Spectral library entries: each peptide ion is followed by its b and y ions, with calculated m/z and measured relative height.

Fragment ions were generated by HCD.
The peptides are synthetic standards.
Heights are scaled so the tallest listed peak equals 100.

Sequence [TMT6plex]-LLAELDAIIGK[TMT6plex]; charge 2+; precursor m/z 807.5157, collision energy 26
343.254,50 = b1
376.276,24 = y1
433.297,84 = y2
456.338,45 = b2
527.375,33 = b3
546.381,73 = y3
656.418,48 = b4
659.465,25 = y4
730.502,98 = y5
769.502,36 = b5
845.529,47 = y6
884.529,100 = b6
955.566,37 = b7
958.613,39 = y7
1068.650,62 = b8
1087.656,27 = y8
1158.693,40 = y9
1181.734,49 = b9
1271.777,44 = y10

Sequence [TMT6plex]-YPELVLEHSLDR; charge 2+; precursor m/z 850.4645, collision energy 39
175.119,61 = y1
290.146,3 = y2
393.234,100 = b1
403.230,5 = y3
490.262,11 = y4
605.825,8 = y10^2+
619.329,21 = b3
627.321,45 = y5
649.353,7 = b9^2+
654.351,3 = y11^2+
732.413,27 = b4
756.363,9 = y6
763.409,4 = b11^2+
831.481,27 = b5
869.448,17 = y7
944.565,14 = b6
968.516,10 = y8
1073.608,20 = b7
1081.600,14 = y9
1210.643,9 = y10
1297.699,1 = b9
1307.695,85 = y11
1525.810,7 = b11

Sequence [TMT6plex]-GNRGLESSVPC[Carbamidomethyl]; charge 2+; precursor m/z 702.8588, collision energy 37
179.048,26 = y1
276.101,100 = y2
375.170,1 = y3
428.746,5 = b6^2+
472.262,4 = b7^2+
515.778,41 = b8^2+
557.336,2 = b3
565.312,21 = b9^2+
613.838,4 = b10^2+
856.484,2 = b6
943.516,2 = b7
1030.548,14 = b8
1129.616,14 = b9

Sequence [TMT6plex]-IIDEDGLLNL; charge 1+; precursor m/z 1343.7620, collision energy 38
246.145,2 = y2
343.254,99 = b1
456.338,36 = b2
571.365,100 = b3
700.408,20 = b4
815.435,76 = b5
872.456,73 = b6
985.540,31 = b7
1098.624,9 = b8
1212.667,5 = b9

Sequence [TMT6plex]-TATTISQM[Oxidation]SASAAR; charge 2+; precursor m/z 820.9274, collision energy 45
175.119,100 = y1
246.156,14 = y2
317.193,27 = y3
331.218,77 = b1
402.255,57 = b2
404.225,16 = y4
503.303,62 = b3
562.294,35 = y6
604.350,100 = b4
717.434,58 = b5
804.466,37 = b6
932.525,12 = b7

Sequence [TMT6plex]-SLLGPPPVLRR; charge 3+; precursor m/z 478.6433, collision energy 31
175.119,10 = y1
317.202,3 = b1
320.716,2 = y5^2+
369.243,8 = y6^2+
417.769,9 = y7^2+
430.286,14 = b2
444.304,3 = y3
446.279,7 = y8^2+
502.822,2 = y9^2+
543.370,12 = b3
559.364,2 = y10^2+
600.392,100 = b4
630.406,10 = b10^2+
640.425,35 = y5
697.445,2 = b5
737.478,23 = y6
891.550,1 = y8

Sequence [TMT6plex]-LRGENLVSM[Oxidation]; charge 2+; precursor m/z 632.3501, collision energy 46
166.053,31 = y1
253.085,22 = y2
343.213,39 = b4^2+
343.254,14 = b1
400.235,100 = b5^2+
456.777,17 = b6^2+
499.355,9 = b2
506.311,6 = b7^2+
556.377,3 = b3
685.419,21 = b4
799.462,95 = b5
912.546,21 = b6

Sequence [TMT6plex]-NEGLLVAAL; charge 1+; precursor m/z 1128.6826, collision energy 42
344.213,35 = b1
473.256,42 = b2
530.277,100 = b3
643.361,69 = b4
756.445,23 = b5
855.514,4 = b6

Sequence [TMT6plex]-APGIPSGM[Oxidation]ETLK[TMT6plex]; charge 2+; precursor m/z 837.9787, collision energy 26
301.207,100 = b1
376.276,14 = y1
554.299,29 = y8^2+
568.366,86 = b4
687.879,86 = y11^2+
1107.592,57 = y8
1374.750,43 = y11

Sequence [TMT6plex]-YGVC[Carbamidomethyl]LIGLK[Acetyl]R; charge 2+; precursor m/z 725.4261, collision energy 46
175.119,100 = y1
345.224,13 = y2
393.234,33 = b1
450.255,61 = b2
451.268,13 = y7^2+
458.309,4 = y3
515.330,16 = y4
549.323,60 = b3
628.414,9 = y5
709.354,82 = b4
741.498,11 = y6
822.438,37 = b5
901.529,9 = y7
935.522,8 = b6
992.544,12 = b7
1057.619,12 = y9